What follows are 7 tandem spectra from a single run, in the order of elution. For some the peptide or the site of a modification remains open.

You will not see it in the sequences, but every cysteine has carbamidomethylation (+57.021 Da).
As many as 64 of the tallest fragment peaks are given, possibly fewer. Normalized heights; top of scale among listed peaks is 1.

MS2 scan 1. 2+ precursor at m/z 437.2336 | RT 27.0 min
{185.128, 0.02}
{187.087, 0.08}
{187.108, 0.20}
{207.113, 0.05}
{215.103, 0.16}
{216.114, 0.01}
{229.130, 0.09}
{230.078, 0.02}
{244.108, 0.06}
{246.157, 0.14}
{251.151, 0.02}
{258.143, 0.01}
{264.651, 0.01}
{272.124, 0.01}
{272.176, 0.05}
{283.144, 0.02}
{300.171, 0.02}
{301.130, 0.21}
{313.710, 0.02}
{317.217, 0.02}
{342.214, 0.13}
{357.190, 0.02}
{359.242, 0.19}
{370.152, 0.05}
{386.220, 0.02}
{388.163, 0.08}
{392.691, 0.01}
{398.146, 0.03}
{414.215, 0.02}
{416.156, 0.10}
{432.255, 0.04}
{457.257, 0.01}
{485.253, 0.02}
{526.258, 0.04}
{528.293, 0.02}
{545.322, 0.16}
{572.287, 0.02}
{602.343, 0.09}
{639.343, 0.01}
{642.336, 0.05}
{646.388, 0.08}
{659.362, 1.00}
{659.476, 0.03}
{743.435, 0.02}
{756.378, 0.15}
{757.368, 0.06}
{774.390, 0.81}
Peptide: VDGGWLAR - very high
Modifications: none | Calculated mass: 872.4505 Da | Bonds covered: 6 of 7
Matched peaks:
{185.128, 0.02} <int(LA)>
{187.087, 0.08} <n/a>
{187.108, 0.20} <a_2>
{207.113, 0.05} <n/a>
{215.103, 0.16} <b_2>
{216.114, 0.01} <int(GW-CO)>
{229.130, 0.09} <y_2-NH3>
{230.078, 0.02} <int(DGG)>
{244.108, 0.06} <int(GW)>
{246.157, 0.14} <y_2>
{251.151, 0.02} <n/a>
{258.143, 0.01} <n/a>
{264.651, 0.01} <y_4-NH3^2>
{272.124, 0.01} <b_3>
{272.176, 0.05} <int(WL-CO)>
{283.144, 0.02} <n/a>
{300.171, 0.02} <int(WL)>
{301.130, 0.21} <int(GGW)>
{313.710, 0.02} <n/a>
{317.217, 0.02} <n/a>
{342.214, 0.13} <y_3-NH3>
{357.190, 0.02} <int(GWL)>
{359.242, 0.19} <y_3>
{370.152, 0.05} <n/a>
{386.220, 0.02} <n/a>
{388.163, 0.08} <n/a>
{392.691, 0.01} <n/a>
{398.146, 0.03} <n/a>
{414.215, 0.02} <int(GGWL)>
{416.156, 0.10} <int(DGGW)>
{432.255, 0.04} <n/a>
{457.257, 0.01} <n/a>
{485.253, 0.02} <n/a>
{526.258, 0.04} <n/a>
{528.293, 0.02} <y_4-NH3>
{545.322, 0.16} <y_4>
{572.287, 0.02} <n/a>
{602.343, 0.09} <y_5>
{639.343, 0.01} <n/a>
{642.336, 0.05} <y_6-NH3>
{646.388, 0.08} <n/a>
{659.362, 1.00} <y_6>
{659.476, 0.03} <n/a>
{743.435, 0.02} <n/a>
{756.378, 0.15} <y_7-H2O>
{757.368, 0.06} <y_7-NH3>
{774.390, 0.81} <y_7>

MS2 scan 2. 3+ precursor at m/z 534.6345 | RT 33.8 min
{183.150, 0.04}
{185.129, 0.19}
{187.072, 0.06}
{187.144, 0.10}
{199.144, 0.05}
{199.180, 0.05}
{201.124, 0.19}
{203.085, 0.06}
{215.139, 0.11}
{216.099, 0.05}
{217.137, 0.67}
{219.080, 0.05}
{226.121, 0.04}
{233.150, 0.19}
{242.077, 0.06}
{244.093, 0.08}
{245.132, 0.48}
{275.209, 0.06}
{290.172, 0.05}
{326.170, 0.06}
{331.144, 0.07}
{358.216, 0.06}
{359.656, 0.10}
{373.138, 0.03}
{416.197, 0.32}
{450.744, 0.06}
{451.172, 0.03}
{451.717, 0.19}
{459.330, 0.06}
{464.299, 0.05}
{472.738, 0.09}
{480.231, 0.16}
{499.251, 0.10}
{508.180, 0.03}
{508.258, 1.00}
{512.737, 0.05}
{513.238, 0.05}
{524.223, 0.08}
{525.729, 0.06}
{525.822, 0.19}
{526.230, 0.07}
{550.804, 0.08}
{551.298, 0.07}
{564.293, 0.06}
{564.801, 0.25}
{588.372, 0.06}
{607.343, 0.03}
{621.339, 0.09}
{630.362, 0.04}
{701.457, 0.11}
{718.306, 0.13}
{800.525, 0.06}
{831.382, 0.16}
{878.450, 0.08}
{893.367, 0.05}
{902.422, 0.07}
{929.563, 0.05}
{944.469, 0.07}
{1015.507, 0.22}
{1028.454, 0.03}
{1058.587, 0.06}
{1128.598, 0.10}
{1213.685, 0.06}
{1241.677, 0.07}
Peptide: IALGHHRDDILQTL - low
Matched peaks:
{183.150, 0.04} <n/a>
{185.129, 0.19} <b_2>
{187.072, 0.06} <n/a>
{187.144, 0.10} <n/a>
{199.144, 0.05} <n/a>
{199.180, 0.05} <n/a>
{201.124, 0.19} <n/a>
{203.085, 0.06} <n/a>
{215.139, 0.11} <y_2-H2O>
{216.099, 0.05} <n/a>
{217.137, 0.67} <n/a>
{219.080, 0.05} <n/a>
{226.121, 0.04} <n/a>
{233.150, 0.19} <y_2>
{242.077, 0.06} <n/a>
{244.093, 0.08} <n/a>
{245.132, 0.48} <n/a>
{275.209, 0.06} <n/a>
{290.172, 0.05} <n/a>
{326.170, 0.06} <n/a>
{331.144, 0.07} <n/a>
{358.216, 0.06} <n/a>
{359.656, 0.10} <n/a>
{373.138, 0.03} <n/a>
{416.197, 0.32} <n/a>
{450.744, 0.06} <b_8^2>
{451.172, 0.03} <n/a>
{451.717, 0.19} <n/a>
{459.330, 0.06} <n/a>
{464.299, 0.05} <n/a>
{472.738, 0.09} <n/a>
{480.231, 0.16} <n/a>
{499.251, 0.10} <b_9-H2O^2>
{508.180, 0.03} <n/a>
{508.258, 1.00} <b_9^2>
{512.737, 0.05} <n/a>
{513.238, 0.05} <n/a>
{524.223, 0.08} <int(HRDD)>
{525.729, 0.06} <n/a>
{525.822, 0.19} <n/a>
{526.230, 0.07} <n/a>
{550.804, 0.08} <n/a>
{551.298, 0.07} <n/a>
{564.293, 0.06} <n/a>
{564.801, 0.25} <b_10^2>
{588.372, 0.06} <n/a>
{607.343, 0.03} <n/a>
{621.339, 0.09} <b_11^2>
{630.362, 0.04} <n/a>
{701.457, 0.11} <n/a>
{718.306, 0.13} <n/a>
{800.525, 0.06} <n/a>
{831.382, 0.16} <n/a>
{878.450, 0.08} <n/a>
{893.367, 0.05} <n/a>
{902.422, 0.07} <n/a>
{929.563, 0.05} <n/a>
{944.469, 0.07} <n/a>
{1015.507, 0.22} <b_9>
{1028.454, 0.03} <n/a>
{1058.587, 0.06} <n/a>
{1128.598, 0.10} <b_10>
{1213.685, 0.06} <a_11>
{1241.677, 0.07} <b_11>

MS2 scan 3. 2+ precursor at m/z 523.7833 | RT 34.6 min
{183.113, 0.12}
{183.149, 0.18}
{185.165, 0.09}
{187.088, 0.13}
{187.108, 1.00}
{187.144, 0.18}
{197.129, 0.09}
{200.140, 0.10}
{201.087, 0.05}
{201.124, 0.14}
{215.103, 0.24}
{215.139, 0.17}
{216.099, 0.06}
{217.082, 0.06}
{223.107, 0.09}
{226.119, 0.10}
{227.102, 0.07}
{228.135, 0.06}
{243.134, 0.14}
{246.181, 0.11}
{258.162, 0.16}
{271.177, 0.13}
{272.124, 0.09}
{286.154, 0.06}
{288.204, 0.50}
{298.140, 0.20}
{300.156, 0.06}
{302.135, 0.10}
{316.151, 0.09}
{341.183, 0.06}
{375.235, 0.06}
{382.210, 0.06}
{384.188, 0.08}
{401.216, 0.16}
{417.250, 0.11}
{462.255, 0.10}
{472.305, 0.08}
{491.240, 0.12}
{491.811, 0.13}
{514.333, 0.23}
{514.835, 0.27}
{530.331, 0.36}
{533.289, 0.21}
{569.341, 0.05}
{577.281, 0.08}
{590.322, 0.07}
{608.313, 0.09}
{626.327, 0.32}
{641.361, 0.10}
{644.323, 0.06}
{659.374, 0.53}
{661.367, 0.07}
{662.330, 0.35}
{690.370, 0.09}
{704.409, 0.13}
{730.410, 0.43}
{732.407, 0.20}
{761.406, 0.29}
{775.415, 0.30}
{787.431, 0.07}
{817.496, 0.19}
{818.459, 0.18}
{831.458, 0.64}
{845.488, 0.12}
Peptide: DVTAEIEIR selected as M+1 - very high
Modifications: none | Calculated mass: 1044.5451 Da | Bonds covered: 6 of 8
Matched peaks:
{183.113, 0.12} <n/a>
{183.149, 0.18} <n/a>
{185.165, 0.09} <n/a>
{187.088, 0.13} <n/a>
{187.108, 1.00} <a_2>
{187.144, 0.18} <n/a>
{197.129, 0.09} <n/a>
{200.140, 0.10} <n/a>
{201.087, 0.05} <n/a>
{201.124, 0.14} <n/a>
{215.103, 0.24} <b_2>
{215.139, 0.17} <n/a>
{216.099, 0.06} <n/a>
{217.082, 0.06} <n/a>
{223.107, 0.09} <n/a>
{226.119, 0.10} <n/a>
{227.102, 0.07} <n/a>
{228.135, 0.06} <n/a>
{243.134, 0.14} <n/a>
{246.181, 0.11} <n/a>
{258.162, 0.16} <n/a>
{271.177, 0.13} <y_2-NH3>
{272.124, 0.09} <n/a>
{286.154, 0.06} <n/a>
{288.204, 0.50} <y_2>
{298.140, 0.20} <b_3-H2O>
{300.156, 0.06} <n/a>
{302.135, 0.10} <int(TAE)>
{316.151, 0.09} <b_3>
{341.183, 0.06} <n/a>
{375.235, 0.06} <n/a>
{382.210, 0.06} <n/a>
{384.188, 0.08} <n/a>
{401.216, 0.16} <n/a>
{417.250, 0.11} <y_3>
{462.255, 0.10} <n/a>
{472.305, 0.08} <n/a>
{491.240, 0.12} <n/a>
{491.811, 0.13} <n/a>
{514.333, 0.23} <n/a>
{514.835, 0.27} <n/a>
{530.331, 0.36} <y_4>
{533.289, 0.21} <n/a>
{569.341, 0.05} <n/a>
{577.281, 0.08} <n/a>
{590.322, 0.07} <n/a>
{608.313, 0.09} <n/a>
{626.327, 0.32} <n/a>
{641.361, 0.10} <y_5-H2O>
{644.323, 0.06} <n/a>
{659.374, 0.53} <y_5>
{661.367, 0.07} <n/a>
{662.330, 0.35} <n/a>
{690.370, 0.09} <n/a>
{704.409, 0.13} <n/a>
{730.410, 0.43} <y_6>
{732.407, 0.20} <n/a>
{761.406, 0.29} <n/a>
{775.415, 0.30} <n/a>
{787.431, 0.07} <n/a>
{817.496, 0.19} <n/a>
{818.459, 0.18} <n/a>
{831.458, 0.64} <y_7>
{845.488, 0.12} <n/a>

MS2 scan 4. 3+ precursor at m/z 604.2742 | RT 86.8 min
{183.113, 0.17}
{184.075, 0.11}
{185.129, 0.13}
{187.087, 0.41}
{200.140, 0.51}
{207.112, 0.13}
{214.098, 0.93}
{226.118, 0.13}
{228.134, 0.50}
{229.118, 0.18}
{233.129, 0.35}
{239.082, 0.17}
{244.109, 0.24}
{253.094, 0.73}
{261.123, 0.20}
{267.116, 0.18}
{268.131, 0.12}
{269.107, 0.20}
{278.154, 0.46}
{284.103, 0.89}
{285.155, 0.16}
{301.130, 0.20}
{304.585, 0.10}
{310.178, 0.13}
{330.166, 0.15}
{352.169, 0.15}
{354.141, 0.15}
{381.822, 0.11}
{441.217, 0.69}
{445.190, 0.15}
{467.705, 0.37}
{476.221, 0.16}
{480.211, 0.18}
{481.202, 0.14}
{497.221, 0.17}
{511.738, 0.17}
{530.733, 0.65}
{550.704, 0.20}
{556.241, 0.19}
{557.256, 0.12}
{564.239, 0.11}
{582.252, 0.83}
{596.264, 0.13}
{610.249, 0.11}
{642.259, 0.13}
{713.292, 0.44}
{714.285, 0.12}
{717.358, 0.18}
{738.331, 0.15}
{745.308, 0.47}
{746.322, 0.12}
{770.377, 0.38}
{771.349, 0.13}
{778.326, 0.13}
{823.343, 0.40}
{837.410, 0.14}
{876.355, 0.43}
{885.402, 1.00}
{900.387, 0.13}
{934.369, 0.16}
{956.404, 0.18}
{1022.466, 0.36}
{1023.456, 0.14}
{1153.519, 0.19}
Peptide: WNLGWMHDTLDYMK selected as M+1 - very high
Modifications: none | Calculated mass: 1808.8014 Da | Bonds covered: 8 of 13
Matched peaks:
{183.113, 0.17} <n/a>
{184.075, 0.11} <n/a>
{185.129, 0.13} <n/a>
{187.087, 0.41} <n/a>
{200.140, 0.51} <n/a>
{207.112, 0.13} <n/a>
{214.098, 0.93} <n/a>
{226.118, 0.13} <n/a>
{228.134, 0.50} <n/a>
{229.118, 0.18} <n/a>
{233.129, 0.35} <n/a>
{239.082, 0.17} <n/a>
{244.109, 0.24} <n/a>
{253.094, 0.73} <n/a>
{261.123, 0.20} <y_2-NH3>
{267.116, 0.18} <n/a>
{268.131, 0.12} <n/a>
{269.107, 0.20} <n/a>
{278.154, 0.46} <y_2>
{284.103, 0.89} <b_2-NH3>
{285.155, 0.16} <int(NLG)>
{301.130, 0.20} <b_2>
{304.585, 0.10} <n/a>
{310.178, 0.13} <n/a>
{330.166, 0.15} <int(DTL)>
{352.169, 0.15} <n/a>
{354.141, 0.15} <int(HDT)>
{381.822, 0.11} <n/a>
{441.217, 0.69} <y_3>
{445.190, 0.15} <n/a>
{467.705, 0.37} <n/a>
{476.221, 0.16} <n/a>
{480.211, 0.18} <n/a>
{481.202, 0.14} <n/a>
{497.221, 0.17} <n/a>
{511.738, 0.17} <y_8^2>
{530.733, 0.65} <n/a>
{550.704, 0.20} <n/a>
{556.241, 0.19} <y_4>
{557.256, 0.12} <n/a>
{564.239, 0.11} <n/a>
{582.252, 0.83} <n/a>
{596.264, 0.13} <n/a>
{610.249, 0.11} <n/a>
{642.259, 0.13} <n/a>
{713.292, 0.44} <n/a>
{714.285, 0.12} <n/a>
{717.358, 0.18} <n/a>
{738.331, 0.15} <n/a>
{745.308, 0.47} <n/a>
{746.322, 0.12} <n/a>
{770.377, 0.38} <y_6>
{771.349, 0.13} <n/a>
{778.326, 0.13} <n/a>
{823.343, 0.40} <b_13-H2O^2>
{837.410, 0.14} <n/a>
{876.355, 0.43} <n/a>
{885.402, 1.00} <y_7>
{900.387, 0.13} <n/a>
{934.369, 0.16} <n/a>
{956.404, 0.18} <n/a>
{1022.466, 0.36} <y_8>
{1023.456, 0.14} <n/a>
{1153.519, 0.19} <y_9>

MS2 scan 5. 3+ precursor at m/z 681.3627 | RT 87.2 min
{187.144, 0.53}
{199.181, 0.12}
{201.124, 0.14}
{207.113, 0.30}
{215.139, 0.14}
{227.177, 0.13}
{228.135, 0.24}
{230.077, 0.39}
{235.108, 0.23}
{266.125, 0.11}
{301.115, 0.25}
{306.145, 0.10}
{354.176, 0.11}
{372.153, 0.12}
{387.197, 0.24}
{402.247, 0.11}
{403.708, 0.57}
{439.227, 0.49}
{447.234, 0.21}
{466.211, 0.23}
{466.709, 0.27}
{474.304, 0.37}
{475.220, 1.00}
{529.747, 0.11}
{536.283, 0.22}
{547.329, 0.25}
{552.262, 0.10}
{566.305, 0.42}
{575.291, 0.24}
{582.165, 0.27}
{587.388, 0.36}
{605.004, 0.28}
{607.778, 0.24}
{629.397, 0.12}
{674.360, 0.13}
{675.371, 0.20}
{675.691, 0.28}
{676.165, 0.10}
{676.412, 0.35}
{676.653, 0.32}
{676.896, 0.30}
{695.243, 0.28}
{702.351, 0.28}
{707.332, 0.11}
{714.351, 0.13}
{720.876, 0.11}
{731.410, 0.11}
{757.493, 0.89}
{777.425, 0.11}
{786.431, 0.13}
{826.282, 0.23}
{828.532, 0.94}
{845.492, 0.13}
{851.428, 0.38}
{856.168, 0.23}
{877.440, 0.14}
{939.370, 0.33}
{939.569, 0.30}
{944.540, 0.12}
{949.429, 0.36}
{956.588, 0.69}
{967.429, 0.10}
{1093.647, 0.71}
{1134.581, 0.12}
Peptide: NDAAVLLVDHQAGLLSLVR plus a calcium ion in place of two protons (+37.947 Da), site not determined - high
Matched peaks:
{187.144, 0.53} <n/a>
{199.181, 0.12} <n/a>
{201.124, 0.14} <n/a>
{207.113, 0.30} <n/a>
{215.139, 0.14} <n/a>
{227.177, 0.13} <n/a>
{228.135, 0.24} <n/a>
{230.077, 0.39} <b_2>
{235.108, 0.23} <n/a>
{266.125, 0.11} <n/a>
{301.115, 0.25} <b_3>
{306.145, 0.10} <n/a>
{354.176, 0.11} <n/a>
{372.153, 0.12} <b_4>
{387.197, 0.24} <n/a>
{402.247, 0.11} <n/a>
{403.708, 0.57} <n/a>
{439.227, 0.49} <n/a>
{447.234, 0.21} <n/a>
{466.211, 0.23} <n/a>
{466.709, 0.27} <n/a>
{474.304, 0.37} <y_4>
{475.220, 1.00} <n/a>
{529.747, 0.11} <n/a>
{536.283, 0.22} <n/a>
{547.329, 0.25} <y_10^2>
{552.262, 0.10} <n/a>
{566.305, 0.42} <n/a>
{575.291, 0.24} <n/a>
{582.165, 0.27} <n/a>
{587.388, 0.36} <y_5>
{605.004, 0.28} <y_17^3>
{607.778, 0.24} <b_11^2>
{629.397, 0.12} <n/a>
{674.360, 0.13} <n/a>
{675.371, 0.20} <n/a>
{675.691, 0.28} <prec-NH3^3>
{676.165, 0.10} <n/a>
{676.412, 0.35} <n/a>
{676.653, 0.32} <n/a>
{676.896, 0.30} <n/a>
{695.243, 0.28} <n/a>
{702.351, 0.28} <n/a>
{707.332, 0.11} <n/a>
{714.351, 0.13} <n/a>
{720.876, 0.11} <n/a>
{731.410, 0.11} <n/a>
{757.493, 0.89} <y_7>
{777.425, 0.11} <y_14-H2O^2>
{786.431, 0.13} <y_14^2>
{826.282, 0.23} <n/a>
{828.532, 0.94} <y_8>
{845.492, 0.13} <n/a>
{851.428, 0.38} <n/a>
{856.168, 0.23} <n/a>
{877.440, 0.14} <n/a>
{939.370, 0.33} <n/a>
{939.569, 0.30} <y_9-NH3>
{944.540, 0.12} <n/a>
{949.429, 0.36} <b_9>
{956.588, 0.69} <y_9>
{967.429, 0.10} <n/a>
{1093.647, 0.71} <y_10>
{1134.581, 0.12} <n/a>

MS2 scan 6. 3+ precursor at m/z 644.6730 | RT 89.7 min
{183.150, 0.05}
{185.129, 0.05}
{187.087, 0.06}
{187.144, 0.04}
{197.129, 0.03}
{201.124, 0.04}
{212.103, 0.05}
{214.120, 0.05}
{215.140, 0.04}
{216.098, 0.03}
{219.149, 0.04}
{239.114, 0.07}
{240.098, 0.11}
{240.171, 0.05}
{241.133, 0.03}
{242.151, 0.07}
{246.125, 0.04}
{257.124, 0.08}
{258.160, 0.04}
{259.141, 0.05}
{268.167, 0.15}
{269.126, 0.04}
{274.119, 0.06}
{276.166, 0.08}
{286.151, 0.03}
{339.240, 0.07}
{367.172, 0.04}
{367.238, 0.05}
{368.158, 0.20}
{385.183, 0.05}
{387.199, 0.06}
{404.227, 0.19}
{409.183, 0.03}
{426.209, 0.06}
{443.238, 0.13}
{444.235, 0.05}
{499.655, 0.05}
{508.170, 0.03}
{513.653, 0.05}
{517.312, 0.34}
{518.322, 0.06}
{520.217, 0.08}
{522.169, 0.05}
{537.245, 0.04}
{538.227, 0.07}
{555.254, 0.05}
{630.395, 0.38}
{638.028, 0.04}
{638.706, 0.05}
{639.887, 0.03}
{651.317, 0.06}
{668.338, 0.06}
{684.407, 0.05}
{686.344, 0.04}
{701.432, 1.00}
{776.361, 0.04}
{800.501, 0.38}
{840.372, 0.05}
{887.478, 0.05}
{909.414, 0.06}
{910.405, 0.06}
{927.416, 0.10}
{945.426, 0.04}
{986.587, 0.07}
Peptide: QQQSTLN(deam)GSWVALLQTR selected as M+1 - high
Modifications: deamidation on N7 | Calculated mass: 1929.9908 Da | Bonds covered: 10 of 16
Matched peaks:
{183.150, 0.05} <n/a>
{185.129, 0.05} <int(AL)>
{187.087, 0.06} <n/a>
{187.144, 0.04} <int(TL-CO)>
{197.129, 0.03} <int(TL-H2O)>
{201.124, 0.04} <n/a>
{212.103, 0.05} <n/a>
{214.120, 0.05} <n/a>
{215.140, 0.04} <int(TL)>
{216.098, 0.03} <int(QS)>
{219.149, 0.04} <n/a>
{239.114, 0.07} <b_2-H2O>
{240.098, 0.11} <b_2-NH3>
{240.171, 0.05} <n/a>
{241.133, 0.03} <n/a>
{242.151, 0.07} <int(LQ)>
{246.125, 0.04} <int(SW-CO)>
{257.124, 0.08} <b_2>
{258.160, 0.04} <y_2-H2O>
{259.141, 0.05} <y_2-NH3>
{268.167, 0.15} <n/a>
{269.126, 0.04} <n/a>
{274.119, 0.06} <int(SW)>
{276.166, 0.08} <y_2>
{286.151, 0.03} <n/a>
{339.240, 0.07} <n/a>
{367.172, 0.04} <b_3-H2O>
{367.238, 0.05} <n/a>
{368.158, 0.20} <b_3-NH3>
{385.183, 0.05} <b_3>
{387.199, 0.06} <y_3-NH3>
{404.227, 0.19} <y_3>
{409.183, 0.03} <n/a>
{426.209, 0.06} <n/a>
{443.238, 0.13} <n/a>
{444.235, 0.05} <n/a>
{499.655, 0.05} <n/a>
{508.170, 0.03} <n/a>
{513.653, 0.05} <n/a>
{517.312, 0.34} <y_4>
{518.322, 0.06} <n/a>
{520.217, 0.08} <n/a>
{522.169, 0.05} <n/a>
{537.245, 0.04} <n/a>
{538.227, 0.07} <n/a>
{555.254, 0.05} <b_5-H2O>
{630.395, 0.38} <y_5>
{638.028, 0.04} <n/a>
{638.706, 0.05} <n/a>
{639.887, 0.03} <n/a>
{651.317, 0.06} <n/a>
{668.338, 0.06} <b_6-H2O>
{684.407, 0.05} <y_6-NH3>
{686.344, 0.04} <b_6>
{701.432, 1.00} <y_6>
{776.361, 0.04} <n/a>
{800.501, 0.38} <y_7>
{840.372, 0.05} <n/a>
{887.478, 0.05} <n/a>
{909.414, 0.06} <n/a>
{910.405, 0.06} <n/a>
{927.416, 0.10} <b_9-H2O>
{945.426, 0.04} <b_9>
{986.587, 0.07} <y_8>

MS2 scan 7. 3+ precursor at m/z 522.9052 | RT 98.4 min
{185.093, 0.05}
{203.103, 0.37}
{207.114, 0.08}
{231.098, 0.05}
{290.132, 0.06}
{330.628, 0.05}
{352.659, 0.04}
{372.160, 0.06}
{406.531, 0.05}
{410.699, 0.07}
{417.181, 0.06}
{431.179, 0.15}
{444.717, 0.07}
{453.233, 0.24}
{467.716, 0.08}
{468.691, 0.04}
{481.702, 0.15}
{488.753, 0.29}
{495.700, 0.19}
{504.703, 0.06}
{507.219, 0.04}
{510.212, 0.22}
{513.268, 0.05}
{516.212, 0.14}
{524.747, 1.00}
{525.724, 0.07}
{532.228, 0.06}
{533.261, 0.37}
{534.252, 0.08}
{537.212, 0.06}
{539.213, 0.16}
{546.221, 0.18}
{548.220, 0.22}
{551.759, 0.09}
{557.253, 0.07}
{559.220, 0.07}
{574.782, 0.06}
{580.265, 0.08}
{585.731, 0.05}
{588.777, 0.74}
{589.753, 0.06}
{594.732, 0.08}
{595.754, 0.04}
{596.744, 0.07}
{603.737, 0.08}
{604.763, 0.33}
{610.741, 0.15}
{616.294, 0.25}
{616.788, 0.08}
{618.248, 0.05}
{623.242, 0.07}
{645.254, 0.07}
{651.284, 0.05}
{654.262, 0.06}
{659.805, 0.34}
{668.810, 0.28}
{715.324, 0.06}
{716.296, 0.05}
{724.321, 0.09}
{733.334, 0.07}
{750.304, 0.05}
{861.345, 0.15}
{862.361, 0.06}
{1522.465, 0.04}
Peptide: none found

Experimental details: Urea denaturation, TCEP reduction, chloroacetamide alkylation, LysC and trypsin digestion, C18 stage-tip desalting; nanoLC (C18, 120 min gradient) on Q Exactive, DDA, HCD. Sample details: organism: Escherichia coli prey with Bdellovibrio bacteriovorus predator; strain: B. bacteriovorus HD100 Δbd0875 on E. coli S17-1; material: empty bdelloplasts enriched by Percoll gradient; genotype: predator deletion of bd0875 (MIDAS adhesin). The protease here was trypsin. Fragmentation: HCD; instrument: Q Exactive.